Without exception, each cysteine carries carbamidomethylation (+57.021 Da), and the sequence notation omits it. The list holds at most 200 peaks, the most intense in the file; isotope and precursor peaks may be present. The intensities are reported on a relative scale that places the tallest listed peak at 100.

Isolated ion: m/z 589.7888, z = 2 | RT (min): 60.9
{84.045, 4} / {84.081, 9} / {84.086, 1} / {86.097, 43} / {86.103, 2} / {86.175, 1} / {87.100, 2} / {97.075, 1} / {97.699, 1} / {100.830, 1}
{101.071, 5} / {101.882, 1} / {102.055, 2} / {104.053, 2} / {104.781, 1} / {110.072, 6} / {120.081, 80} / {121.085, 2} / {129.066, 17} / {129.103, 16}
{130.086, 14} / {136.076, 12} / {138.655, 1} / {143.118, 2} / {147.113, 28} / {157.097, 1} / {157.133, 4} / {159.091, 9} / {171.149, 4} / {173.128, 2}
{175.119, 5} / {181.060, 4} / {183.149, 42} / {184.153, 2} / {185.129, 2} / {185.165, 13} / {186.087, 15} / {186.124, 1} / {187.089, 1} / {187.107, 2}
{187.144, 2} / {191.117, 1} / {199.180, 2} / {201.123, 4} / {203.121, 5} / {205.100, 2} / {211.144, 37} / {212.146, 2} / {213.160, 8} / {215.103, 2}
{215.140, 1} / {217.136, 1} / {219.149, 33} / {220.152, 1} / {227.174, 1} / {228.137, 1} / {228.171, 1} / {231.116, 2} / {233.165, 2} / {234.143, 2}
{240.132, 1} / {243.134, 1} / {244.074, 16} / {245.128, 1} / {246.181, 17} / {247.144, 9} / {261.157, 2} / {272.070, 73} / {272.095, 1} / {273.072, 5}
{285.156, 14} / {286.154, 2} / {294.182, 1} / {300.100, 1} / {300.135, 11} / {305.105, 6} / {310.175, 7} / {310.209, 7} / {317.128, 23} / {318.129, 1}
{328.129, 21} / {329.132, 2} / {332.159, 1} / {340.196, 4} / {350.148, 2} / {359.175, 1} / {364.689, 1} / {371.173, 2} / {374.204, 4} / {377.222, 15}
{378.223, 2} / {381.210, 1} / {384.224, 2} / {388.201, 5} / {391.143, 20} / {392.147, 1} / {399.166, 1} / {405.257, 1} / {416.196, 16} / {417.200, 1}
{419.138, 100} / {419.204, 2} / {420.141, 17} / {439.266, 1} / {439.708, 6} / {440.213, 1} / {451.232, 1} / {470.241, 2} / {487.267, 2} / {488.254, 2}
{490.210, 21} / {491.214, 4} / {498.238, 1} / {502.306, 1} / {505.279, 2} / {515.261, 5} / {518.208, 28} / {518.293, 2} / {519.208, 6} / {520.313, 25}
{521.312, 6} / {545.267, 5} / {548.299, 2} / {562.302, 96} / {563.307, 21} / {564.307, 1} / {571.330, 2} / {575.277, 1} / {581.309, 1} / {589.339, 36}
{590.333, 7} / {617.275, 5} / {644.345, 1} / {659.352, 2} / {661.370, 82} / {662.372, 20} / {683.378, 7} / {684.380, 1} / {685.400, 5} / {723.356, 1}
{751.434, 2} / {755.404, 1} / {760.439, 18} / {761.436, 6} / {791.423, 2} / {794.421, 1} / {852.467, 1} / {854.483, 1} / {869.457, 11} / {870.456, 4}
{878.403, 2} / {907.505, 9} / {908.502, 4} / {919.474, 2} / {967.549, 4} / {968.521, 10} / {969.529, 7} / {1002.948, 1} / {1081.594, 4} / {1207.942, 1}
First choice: [Gln->pyro-Glu]-QCFVVGQMVK, 0.99
Elemental formula: C52H83N13O14S2
Calculated monoisotopic mass: 1177.5624 Da
Precursor mass error: +0.6 ppm
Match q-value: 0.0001
Species: Psylliodes chrysocephalus
Order not fixed by the main ion series: Q1-C2
Marked peaks: y(1) 147.113 | y(2) 246.181 | y(3) 377.222 | y(4) 505.279 | y(5) 562.302 | y(6) 661.370 | y(7) 760.439 | y(8) 907.505 | b(2) 272.070 | b(3) 419.138 | b(4) 518.208 | b(5) 617.275 | y(1)-H2O 129.103 | y(1)-NH3 130.086 | y(2)-H2O 228.171 | y(4)-H2O 487.267 | y(4)-NH3 488.254 | y(6)-NH3 644.345 | a(1) 84.045 | a(2) 244.074 | a(3) 391.143 | a(4) 490.210 | VG internal 157.097 | GQ internal 186.087 | MV-CO internal 203.121 | FV-CO internal 219.149 | MV internal 231.116 | FV internal 247.144 | VGQ internal 285.156 | GQM internal 317.128 | QMV internal 359.175 | VVGQ internal 384.224 | VGQM internal 416.196 | Imm-K-NH3 84.081 | Imm-Q 101.071 | Imm-M 104.053 | Imm-F 120.081 | Imm-F isotope 121.085 | GQ internal isotope 187.089 | FV-CO internal isotope 220.152 | b(2) isotope 273.072 | GQM internal isotope 318.129 | y(3) isotope 378.223 | a(3) isotope 392.147 | VGQM internal isotope 417.200 | b(3) isotope 420.141 | a(4) isotope 491.214 | b(4) isotope 519.208 | y(5) isotope 563.307 | y(5) 2nd isotope 564.307 | y(6) isotope 662.372 | y(7) isotope 761.436 | y(8) isotope 908.502

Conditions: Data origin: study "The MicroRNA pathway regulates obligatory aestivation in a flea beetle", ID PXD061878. This one is from Psylliodes chrysocephalus. Sample conditions: material: whole body, adult females (pool of 4). Digestion of the proteins employed trypsin. The mass spectrometer used was Q Exactive, with HCD as the fragmentation method.